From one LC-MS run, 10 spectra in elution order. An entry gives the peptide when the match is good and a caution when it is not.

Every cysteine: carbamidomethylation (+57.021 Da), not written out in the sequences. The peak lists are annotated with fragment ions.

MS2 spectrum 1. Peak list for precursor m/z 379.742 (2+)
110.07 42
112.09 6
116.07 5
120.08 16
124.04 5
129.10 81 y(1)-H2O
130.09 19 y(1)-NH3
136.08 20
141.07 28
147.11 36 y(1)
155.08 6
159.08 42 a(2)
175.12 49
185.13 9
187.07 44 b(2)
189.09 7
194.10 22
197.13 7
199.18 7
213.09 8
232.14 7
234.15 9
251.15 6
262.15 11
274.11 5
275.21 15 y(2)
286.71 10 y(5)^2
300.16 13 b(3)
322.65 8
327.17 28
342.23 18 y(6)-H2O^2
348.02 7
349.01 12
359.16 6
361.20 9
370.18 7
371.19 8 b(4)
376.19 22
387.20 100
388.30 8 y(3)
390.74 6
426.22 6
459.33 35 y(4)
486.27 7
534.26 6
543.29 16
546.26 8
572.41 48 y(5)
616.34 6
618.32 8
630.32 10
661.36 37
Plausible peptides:
#1 GELALKK (very strong, 98%)

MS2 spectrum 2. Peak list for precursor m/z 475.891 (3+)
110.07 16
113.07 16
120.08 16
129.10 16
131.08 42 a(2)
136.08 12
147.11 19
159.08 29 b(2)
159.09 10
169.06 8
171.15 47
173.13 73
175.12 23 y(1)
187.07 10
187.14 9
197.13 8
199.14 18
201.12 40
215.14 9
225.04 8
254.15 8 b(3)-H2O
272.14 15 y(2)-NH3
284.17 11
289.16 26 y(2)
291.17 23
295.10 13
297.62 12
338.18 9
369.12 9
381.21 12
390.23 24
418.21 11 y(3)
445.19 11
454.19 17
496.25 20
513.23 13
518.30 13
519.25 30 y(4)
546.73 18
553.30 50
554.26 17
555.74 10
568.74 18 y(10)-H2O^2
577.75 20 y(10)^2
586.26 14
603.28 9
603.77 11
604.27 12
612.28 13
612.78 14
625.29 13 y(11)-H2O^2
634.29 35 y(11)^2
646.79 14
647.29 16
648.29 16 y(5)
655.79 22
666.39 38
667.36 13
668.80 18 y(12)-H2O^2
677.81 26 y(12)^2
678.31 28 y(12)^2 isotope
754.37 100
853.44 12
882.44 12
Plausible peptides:
#1 ASLEGNLAETENR, carrying a sodium ion in place of a proton (+21.982 Da) at an undetermined site (strong, 90%)

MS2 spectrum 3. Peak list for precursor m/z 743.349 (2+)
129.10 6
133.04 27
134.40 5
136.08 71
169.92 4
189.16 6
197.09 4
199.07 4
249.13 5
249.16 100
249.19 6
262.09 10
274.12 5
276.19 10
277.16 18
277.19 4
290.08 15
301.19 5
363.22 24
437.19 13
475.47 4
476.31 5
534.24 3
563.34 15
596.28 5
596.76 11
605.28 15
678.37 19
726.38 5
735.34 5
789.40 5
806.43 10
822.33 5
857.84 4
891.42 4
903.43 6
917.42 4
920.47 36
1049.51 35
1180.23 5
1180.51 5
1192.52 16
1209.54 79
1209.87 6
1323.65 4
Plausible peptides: unidentified

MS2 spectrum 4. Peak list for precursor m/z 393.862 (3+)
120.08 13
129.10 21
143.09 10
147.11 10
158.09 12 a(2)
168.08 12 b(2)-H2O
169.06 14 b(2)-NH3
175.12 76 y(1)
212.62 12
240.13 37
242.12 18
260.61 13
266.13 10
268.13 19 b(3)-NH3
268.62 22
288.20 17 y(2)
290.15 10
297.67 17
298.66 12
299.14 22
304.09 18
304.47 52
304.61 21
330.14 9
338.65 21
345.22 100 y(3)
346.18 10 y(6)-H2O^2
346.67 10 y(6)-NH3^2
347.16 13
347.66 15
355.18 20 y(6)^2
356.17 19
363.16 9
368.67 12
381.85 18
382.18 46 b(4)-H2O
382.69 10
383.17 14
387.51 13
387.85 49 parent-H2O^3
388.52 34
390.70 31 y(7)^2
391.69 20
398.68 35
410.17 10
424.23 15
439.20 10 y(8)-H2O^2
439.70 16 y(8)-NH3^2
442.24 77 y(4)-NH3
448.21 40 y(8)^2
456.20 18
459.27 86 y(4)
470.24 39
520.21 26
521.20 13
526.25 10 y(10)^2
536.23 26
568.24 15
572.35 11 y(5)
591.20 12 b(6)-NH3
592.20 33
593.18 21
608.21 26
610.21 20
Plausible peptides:
#1 QGVDADINGLR and a sodium ion in place of a proton (+21.982 Da), position not fixed by the fragments (strong, 90%)

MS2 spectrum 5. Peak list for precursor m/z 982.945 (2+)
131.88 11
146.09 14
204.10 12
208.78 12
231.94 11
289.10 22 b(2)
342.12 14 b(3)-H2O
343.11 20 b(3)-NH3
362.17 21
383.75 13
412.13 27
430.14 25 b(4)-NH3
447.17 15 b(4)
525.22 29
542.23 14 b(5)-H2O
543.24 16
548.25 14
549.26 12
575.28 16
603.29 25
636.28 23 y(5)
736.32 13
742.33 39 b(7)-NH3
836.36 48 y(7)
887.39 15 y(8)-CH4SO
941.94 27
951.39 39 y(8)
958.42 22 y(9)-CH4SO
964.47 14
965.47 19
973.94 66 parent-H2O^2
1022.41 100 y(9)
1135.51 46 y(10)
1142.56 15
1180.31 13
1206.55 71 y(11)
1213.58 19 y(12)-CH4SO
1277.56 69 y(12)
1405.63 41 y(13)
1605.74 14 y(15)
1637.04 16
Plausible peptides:
#1 QCASLQAAIADAEQRGEM[Oxidation] (very strong, 99%)

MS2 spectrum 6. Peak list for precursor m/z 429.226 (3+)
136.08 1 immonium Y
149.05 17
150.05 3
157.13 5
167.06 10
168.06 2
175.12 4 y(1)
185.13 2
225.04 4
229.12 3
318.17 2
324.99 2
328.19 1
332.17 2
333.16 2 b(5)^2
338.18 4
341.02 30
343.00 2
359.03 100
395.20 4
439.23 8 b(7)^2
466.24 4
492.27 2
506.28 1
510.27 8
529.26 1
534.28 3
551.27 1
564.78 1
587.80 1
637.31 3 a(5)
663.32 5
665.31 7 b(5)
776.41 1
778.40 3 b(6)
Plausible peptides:
#1 VRELELVYAR and a potassium ion in place of a proton (+37.956 Da), position not fixed by the fragments (very weak, 30%)

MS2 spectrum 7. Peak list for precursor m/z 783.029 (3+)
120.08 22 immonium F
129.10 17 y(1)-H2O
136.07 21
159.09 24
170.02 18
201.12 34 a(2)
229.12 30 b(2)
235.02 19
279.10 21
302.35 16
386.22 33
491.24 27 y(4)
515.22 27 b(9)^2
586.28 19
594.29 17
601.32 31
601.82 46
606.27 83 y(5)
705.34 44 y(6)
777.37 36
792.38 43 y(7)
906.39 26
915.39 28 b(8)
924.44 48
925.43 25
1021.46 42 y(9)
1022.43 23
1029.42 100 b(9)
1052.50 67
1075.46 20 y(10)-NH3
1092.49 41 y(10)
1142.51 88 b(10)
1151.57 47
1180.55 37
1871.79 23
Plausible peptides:
#1 DLTDGHFENILADNSVN[Deamidated]DQTK (strong, 95%)

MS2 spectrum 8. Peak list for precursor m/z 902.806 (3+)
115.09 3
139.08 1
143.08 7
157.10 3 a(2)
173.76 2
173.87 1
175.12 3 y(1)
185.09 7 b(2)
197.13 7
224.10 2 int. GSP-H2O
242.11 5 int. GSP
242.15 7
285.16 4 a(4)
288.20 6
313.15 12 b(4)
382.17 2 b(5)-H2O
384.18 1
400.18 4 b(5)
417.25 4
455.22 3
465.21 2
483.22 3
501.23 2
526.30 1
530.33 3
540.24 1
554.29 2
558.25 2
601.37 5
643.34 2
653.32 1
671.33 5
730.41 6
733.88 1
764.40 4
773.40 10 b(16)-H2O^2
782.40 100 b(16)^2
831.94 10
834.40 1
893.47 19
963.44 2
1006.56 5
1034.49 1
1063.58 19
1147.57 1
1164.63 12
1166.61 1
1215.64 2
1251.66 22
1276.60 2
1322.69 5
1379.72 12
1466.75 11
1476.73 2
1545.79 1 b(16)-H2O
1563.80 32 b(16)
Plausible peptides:
#1 SPAGSPELRKPSGSPDLWKLSPDQR at M+1 (very weak, 30%)

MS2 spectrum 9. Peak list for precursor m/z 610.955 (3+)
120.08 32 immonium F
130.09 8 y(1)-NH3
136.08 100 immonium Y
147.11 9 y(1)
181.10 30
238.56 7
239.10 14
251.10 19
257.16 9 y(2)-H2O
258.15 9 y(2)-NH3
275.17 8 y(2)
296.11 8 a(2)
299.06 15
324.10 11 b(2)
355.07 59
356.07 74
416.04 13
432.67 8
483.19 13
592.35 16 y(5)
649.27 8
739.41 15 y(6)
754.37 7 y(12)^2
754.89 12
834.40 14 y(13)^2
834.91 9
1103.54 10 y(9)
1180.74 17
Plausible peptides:
#1 YCYLQNEVFGLFQK with a sodium ion in place of a proton (+21.982 Da) (unlocalised) (strong, 90%)

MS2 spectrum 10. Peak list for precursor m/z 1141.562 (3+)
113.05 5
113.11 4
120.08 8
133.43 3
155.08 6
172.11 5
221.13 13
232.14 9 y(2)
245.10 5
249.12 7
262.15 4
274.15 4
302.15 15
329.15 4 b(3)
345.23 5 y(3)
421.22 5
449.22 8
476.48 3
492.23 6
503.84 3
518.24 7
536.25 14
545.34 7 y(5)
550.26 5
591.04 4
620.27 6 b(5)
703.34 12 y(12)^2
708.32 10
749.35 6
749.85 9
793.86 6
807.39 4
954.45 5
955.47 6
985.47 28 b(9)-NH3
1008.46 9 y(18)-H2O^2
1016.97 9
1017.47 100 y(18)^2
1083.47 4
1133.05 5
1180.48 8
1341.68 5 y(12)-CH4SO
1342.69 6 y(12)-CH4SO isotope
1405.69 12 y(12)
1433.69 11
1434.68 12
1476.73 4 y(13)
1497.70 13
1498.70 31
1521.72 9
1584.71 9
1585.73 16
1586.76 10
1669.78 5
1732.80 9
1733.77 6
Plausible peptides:
#1 AEQYQPLTASVSLQNSLDAPM[Oxidation]EDCVISILGR at M+1 (moderate, 80%)
#2 AEQYQPLTASVSLQNSLDAP[Oxidation]MEDCVISILGR at M+1 (very weak, 10%)

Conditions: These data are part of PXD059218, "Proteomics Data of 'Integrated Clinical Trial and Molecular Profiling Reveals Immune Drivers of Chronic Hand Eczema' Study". This one is from Homo sapiens. Experimental condition: material: skin. Digestion: trypsin. The instrument was Orbitrap Exploris 480, and the fragmentation method was HCD.